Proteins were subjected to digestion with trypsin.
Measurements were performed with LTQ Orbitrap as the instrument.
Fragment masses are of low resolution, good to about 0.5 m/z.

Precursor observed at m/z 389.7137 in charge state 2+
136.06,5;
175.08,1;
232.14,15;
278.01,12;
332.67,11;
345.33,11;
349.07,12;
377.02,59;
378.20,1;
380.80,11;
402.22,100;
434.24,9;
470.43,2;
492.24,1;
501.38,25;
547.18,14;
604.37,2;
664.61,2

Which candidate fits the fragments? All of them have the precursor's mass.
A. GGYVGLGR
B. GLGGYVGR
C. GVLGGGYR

(A)
Matches (b and y ions) = 12 for A, 4 for B and 2 for C.

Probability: 0.99
Ions assigned: imm. Y (136.06), y1 (175.08), y2 (232.14), b3 (278.01), y6^2 (332.67), y3 (345.33), b4 (377.02), b4 iso1 (378.20), precursor-H2O^2 (380.80), y4 (402.22), b5 (434.24), y5 (501.38), b6 (547.18), b7 (604.37)